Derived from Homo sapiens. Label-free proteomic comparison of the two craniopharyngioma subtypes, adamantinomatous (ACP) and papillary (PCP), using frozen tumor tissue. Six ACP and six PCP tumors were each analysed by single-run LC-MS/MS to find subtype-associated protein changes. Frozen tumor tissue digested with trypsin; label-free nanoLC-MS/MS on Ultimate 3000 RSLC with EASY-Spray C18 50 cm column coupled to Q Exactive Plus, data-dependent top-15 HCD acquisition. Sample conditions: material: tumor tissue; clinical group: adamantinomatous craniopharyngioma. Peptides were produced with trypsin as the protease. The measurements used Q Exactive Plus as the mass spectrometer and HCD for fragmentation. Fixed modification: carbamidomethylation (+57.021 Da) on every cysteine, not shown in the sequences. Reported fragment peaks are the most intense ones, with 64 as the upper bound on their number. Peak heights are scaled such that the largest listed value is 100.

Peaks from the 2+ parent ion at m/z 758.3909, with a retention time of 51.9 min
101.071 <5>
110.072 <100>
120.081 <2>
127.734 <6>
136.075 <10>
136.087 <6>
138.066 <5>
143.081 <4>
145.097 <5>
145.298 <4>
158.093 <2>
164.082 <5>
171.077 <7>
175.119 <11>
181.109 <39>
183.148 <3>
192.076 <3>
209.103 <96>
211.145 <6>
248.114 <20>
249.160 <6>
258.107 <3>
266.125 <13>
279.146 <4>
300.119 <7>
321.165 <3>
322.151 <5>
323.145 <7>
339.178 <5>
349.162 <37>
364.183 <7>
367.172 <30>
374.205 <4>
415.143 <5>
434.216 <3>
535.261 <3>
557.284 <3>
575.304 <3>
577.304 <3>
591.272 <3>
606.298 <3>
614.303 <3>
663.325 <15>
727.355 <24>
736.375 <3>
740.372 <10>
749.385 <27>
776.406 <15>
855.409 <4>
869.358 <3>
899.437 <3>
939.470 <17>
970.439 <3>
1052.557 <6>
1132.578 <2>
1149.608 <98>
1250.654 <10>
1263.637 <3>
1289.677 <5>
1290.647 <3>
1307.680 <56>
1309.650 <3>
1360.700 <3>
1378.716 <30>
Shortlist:
#1 HAGTPLYLGATAGMR, probability 0.99
Modified residues: none; Molecular formula: C66H106N20O19S; Calculated monoisotopic mass: 1514.7664 Da; Error: +0.6 ppm; Matched intensity: 82%; Protein: Ectonucleoside triphosphate diphosphohydrolase 2 (ENTPD2, Q9Y5L3); Position in protein: 112-126; Organism: Homo sapiens; Measured neutral mass: 1514.767 Da; Order not fixed by the main ion series: A12-M14
Peak annotations:
| m/z | ion |
|---|---|
| 110.072 | immonium H |
| 136.075 | immonium Y |
| 158.093 | y1-NH3 |
| 175.119 | y1 |
| 181.109 | a2 |
| 183.148 | internal-PL-CO |
| 209.103 | b2 |
| 211.145 | internal-PL |
| 248.114 | b3-H2O |
| 266.125 | b3 |
| 339.178 | a4 |
| 349.162 | b4-H2O |
| 367.172 | b4 |
| 374.205 | internal-PLY |
| 434.216 | y4 |
| 535.261 | y5 |
| 575.304 | y11 2+ |
| 577.304 | b6 |
| 606.298 | y6 |
| 663.325 | y7 |
| 740.372 | b7 |
| 749.385 | precursor-H2O 2+ |
| 776.406 | y8 |
| 939.470 | y9 |
| 1052.557 | y10 |
| 1132.578 | y11-NH3 |
| 1149.608 | y11 |
| 1250.654 | y12 |
| 1289.677 | y13-H2O |
| 1290.647 | y13-NH3 |
| 1307.680 | y13 |
| 1360.700 | y14-H2O |
| 1378.716 | y14 |